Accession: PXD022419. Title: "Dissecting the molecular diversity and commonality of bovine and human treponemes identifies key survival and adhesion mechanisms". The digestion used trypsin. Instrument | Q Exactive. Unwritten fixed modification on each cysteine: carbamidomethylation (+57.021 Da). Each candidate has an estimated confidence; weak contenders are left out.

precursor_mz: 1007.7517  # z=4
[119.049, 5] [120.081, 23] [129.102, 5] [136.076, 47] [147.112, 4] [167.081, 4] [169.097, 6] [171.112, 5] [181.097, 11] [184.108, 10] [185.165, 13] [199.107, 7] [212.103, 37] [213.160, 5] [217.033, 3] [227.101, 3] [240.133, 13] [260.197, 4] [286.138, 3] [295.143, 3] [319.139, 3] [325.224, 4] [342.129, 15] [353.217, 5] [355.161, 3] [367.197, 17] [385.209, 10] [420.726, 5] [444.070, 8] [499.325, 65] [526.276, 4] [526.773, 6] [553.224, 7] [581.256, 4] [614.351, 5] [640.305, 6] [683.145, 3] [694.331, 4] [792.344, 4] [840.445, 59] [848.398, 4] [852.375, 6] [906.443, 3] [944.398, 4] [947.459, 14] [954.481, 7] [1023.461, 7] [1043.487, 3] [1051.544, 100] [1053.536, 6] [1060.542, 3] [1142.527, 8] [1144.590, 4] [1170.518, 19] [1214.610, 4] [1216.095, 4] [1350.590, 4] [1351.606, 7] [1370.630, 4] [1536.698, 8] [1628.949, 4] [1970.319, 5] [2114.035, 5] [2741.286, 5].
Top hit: VLGDMGFNILTVPEQREPDGNFPTVSYPNPEDPAALK (confidence 90%)
PTMs: none
Intensity explained: 78%
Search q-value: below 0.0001
Protein match: Phospho-sugar mutase (pgcA, A0A0B7H150)
Measured neutral mass: 4026.978 Da
Stretches of unproven order: V1-L2, G3-D4, M5-I9, T11-S26, P30-E31, P33-A35
Annotation:
[119.049, 5] [unknown] [120.081, 23] [immonium F] [129.102, 5] [y1-H2O] [136.076, 47] [immonium Y] [147.112, 4] [y1] [167.081, 4] [unknown] [169.097, 6] [PA internal] [171.112, 5] [LG internal] [181.097, 11] [PT-H2O internal] [184.108, 10] [PN-CO internal] [185.165, 13] [a2] [199.107, 7] [PT internal] [212.103, 37] [PN internal] [213.160, 5] [b2] [217.033, 3] [unknown] [227.101, 3] [PE internal] [240.133, 13] [PAA internal] [260.197, 4] [y2] [286.138, 3] [LGD internal] [295.143, 3] [unknown] [319.139, 3] [GFN internal] [325.224, 4] [unknown] [342.129, 15] [EPD internal] [353.217, 5] [PAAL internal] [355.161, 3] [PEQ internal] [367.197, 17] [b4-H2O] [385.209, 10] [b4] [420.726, 5] [y8++] [444.070, 8] [unknown] [499.325, 65] [y5] [526.276, 4] [y10++] [526.773, 6] [unknown] [553.224, 7] [PNPED internal] [581.256, 4] [PEDPAA internal] [614.351, 5] [y6] [640.305, 6] [PEQRE internal] [683.145, 3] [unknown] [694.331, 4] [unknown] [792.344, 4] [unknown] [840.445, 59] [y8] [848.398, 4] [unknown] [852.375, 6] [unknown] [906.443, 3] [unknown] [944.398, 4] [unknown] [947.459, 14] [b9] [954.481, 7] [y9] [1023.461, 7] [unknown] [1043.487, 3] [unknown] [1051.544, 100] [y10] [1053.536, 6] [unknown] [1060.542, 3] [b10] [1142.527, 8] [unknown] [1144.590, 4] [b11-NH3] [1170.518, 19] [unknown] [1214.610, 4] [y11] [1216.095, 4] [unknown] [1350.590, 4] [unknown] [1351.606, 7] [unknown] [1370.630, 4] [unknown] [1536.698, 8] [unknown] [1628.949, 4] [unknown] [1970.319, 5] [unknown] [2114.035, 5] [unknown] [2741.286, 5] [unknown].